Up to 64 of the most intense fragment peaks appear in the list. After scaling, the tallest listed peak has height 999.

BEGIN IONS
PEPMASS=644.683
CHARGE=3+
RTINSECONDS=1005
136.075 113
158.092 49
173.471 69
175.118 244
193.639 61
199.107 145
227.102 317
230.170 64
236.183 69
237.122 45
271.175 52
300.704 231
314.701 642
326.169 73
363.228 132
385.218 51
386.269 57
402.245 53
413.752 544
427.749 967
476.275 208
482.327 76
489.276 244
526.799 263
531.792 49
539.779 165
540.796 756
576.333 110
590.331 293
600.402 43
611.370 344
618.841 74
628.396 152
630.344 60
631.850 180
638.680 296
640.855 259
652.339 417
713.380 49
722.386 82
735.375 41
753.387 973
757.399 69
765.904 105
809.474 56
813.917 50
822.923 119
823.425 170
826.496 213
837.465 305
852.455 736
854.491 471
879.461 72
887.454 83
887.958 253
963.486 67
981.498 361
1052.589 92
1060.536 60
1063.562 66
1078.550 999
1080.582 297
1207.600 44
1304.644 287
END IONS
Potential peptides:
1) [+229.1629]-RIEPEPEVTYSNLR, 99%
Modifications: a TMT 6/10/11-plex tag on the N-terminus
Chemical formula: C82[13C]4H139N22[15N]O27
Calculated mass: 1931.0315 Da
Intensity explained: 86%
Backbone bonds with an ion: 12 of 13
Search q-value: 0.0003
Protein's organism: Chaetomium thermophilum
Annotated peaks: y9 1078.550; y6 753.387; b5^2+ 427.749; b7^2+ 540.796; y7 852.455; b3^2+ 314.701; b5 854.491; y5 652.339; y8 981.498; b3-17 611.370; internal EP 227.102; b5-17 837.465; b7 1080.582; precursor-18^3+ 638.680; b8^2+ 590.331; y11 1304.644; b9^2+ 640.855; y1 175.118; y4 489.276; a5 826.496; b6^2+ 476.275; b9-18^2+ 631.850; b12^2+ isotope 823.425; y9^2+ 539.779; b3 628.396; internal EP-28 199.107; b4^2+ 363.228; b12^2+ 822.923; imm. Y 136.075; b11^2+ 765.904; a7 1052.589; b10^2+ 722.386; b2-17 482.327; internal PEV 326.169; b13^2+ 879.461; y8-18 963.486; b7-17 1063.562; intact tag 230.170; b1^2+ 193.639; y9-18 1060.536; b1 386.269; y3 402.245; y2-17 271.175; y3-17 385.218; b12-18^2+ 813.917; b10-18^2+ 713.380; y1-17 158.092; b7-18^2+ 531.792; y10 1207.600; a3 600.402; y6-18 735.375

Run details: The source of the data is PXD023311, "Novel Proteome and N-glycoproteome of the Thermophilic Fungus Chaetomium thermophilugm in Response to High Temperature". The sample material stems from Thermochaetoides thermophila. Experimental condition: strain: CGMCC 3.17990; material: mycelium; medium: CCM medium; time: 3 days growth; temperature: 30, 50 and 55 °C mixed in one TMT set; fraction: 11. The enzyme used for digestion was trypsin. Acquisition: HCD on Q Exactive Plus.